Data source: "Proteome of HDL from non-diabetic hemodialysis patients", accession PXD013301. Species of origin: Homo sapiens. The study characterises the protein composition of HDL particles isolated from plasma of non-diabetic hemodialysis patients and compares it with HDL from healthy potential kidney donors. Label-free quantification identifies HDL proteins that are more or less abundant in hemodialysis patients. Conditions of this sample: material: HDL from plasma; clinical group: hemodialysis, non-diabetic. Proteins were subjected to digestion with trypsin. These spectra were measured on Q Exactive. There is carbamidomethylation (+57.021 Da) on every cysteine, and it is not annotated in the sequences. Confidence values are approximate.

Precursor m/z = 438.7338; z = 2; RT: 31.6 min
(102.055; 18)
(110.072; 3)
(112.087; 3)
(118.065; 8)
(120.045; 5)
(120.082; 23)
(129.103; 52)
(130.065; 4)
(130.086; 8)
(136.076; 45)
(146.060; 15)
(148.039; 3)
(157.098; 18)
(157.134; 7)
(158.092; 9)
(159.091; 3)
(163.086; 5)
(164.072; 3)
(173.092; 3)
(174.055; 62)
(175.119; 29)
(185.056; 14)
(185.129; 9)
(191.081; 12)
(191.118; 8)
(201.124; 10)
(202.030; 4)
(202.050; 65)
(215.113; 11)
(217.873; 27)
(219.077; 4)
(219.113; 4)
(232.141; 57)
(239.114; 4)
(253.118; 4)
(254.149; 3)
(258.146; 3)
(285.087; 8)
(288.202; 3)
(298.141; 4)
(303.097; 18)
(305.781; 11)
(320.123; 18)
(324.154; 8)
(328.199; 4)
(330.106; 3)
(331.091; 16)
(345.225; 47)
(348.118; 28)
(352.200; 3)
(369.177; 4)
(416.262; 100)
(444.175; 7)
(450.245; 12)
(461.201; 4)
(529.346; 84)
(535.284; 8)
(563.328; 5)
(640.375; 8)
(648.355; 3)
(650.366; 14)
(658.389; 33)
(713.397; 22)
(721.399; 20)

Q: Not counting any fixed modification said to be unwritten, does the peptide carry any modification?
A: Yes. Present: oxidation on M2.

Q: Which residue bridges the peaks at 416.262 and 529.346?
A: The peaks are 113.084 apart, matching leucine or isoleucine (L/I) with residue mass 113.084.

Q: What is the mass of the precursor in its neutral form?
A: Subtract 1.00728 from the m/z and multiply the result by 2: 875.453 Da.

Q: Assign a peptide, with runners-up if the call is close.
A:
- AM(ox)ELAVAR [very high]

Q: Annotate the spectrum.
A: y1 (175.119); y3 (345.225); y4 (416.262); y5 (529.346); y6 (658.389); b2 (219.077); y1-NH3 (158.092); y3-NH3 (328.199); y6-H2O (640.375); E immonium (102.055); R-NH3 immonium (112.087)

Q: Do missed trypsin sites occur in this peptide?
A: None.

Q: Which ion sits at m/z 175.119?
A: m/z 175.119 = y1; the last residue (R), charge 1+.

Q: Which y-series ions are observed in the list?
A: y1, y3, y4, y5 and y6.

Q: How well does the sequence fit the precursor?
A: The calculated m/z equals 438.7340; accordingly, the error equals -0.5 ppm.